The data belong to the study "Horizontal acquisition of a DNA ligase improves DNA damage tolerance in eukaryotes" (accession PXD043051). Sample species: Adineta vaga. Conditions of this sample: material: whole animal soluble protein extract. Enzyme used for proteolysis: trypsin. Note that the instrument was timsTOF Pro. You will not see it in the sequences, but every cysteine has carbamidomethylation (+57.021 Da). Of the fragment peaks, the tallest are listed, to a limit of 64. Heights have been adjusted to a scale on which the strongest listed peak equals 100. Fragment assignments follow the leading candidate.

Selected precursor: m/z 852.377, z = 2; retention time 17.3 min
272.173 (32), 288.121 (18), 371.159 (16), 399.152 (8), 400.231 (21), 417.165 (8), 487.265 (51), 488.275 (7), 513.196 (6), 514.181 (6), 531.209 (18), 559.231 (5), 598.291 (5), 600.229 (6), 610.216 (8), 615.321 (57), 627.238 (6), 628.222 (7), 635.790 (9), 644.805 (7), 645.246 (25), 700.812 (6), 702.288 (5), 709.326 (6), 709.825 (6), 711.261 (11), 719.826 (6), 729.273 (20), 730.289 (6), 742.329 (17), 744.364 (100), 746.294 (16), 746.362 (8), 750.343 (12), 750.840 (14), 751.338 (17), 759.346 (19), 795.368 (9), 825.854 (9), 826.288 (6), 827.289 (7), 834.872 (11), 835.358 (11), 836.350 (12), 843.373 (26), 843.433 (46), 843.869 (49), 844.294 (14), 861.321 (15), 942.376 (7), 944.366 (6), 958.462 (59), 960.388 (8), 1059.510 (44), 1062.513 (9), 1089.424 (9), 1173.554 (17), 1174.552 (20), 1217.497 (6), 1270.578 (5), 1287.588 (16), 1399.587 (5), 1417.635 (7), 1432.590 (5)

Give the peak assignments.
y2 +PR (272.173), y3 +Q (400.231), y4 +S (487.265), y5 +Q (615.321), y6 +E (744.364), y7 +V (843.433), y8 +D (958.462), y9 +T (1059.510), y10 +N (1173.554), y11 +N (1287.588), b3 +DTA (288.121), b4 +E (417.165), b5 +N (531.209), b6 +N (645.246), b7 +T (746.294), b8 +D (861.321), b9 +V (960.388), b10 +E (1089.424), b11 +Q (1217.497), b13 +SQ (1432.590), y5-NH3 (598.291), y11-NH3 (1270.578), y11-NH3++ (635.790), y12-NH3 (1399.587), b4-H2O (399.152), b5-H2O (513.196), b5-NH3 (514.181), b6-H2O (627.238), b6-NH3 (628.222), b7-NH3 (729.273), b8-NH3 (844.294), b9-H2O (942.376), precursor-H2O++ (843.373), precursor-NH3++ (843.869), y10 isotope (1174.552)

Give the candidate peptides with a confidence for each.
* DTAENNTDVEQSQPR: high

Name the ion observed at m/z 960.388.
Peak at m/z 960.388, assigned b9: the first 9 residues (DTAENNTDV), charge 1+.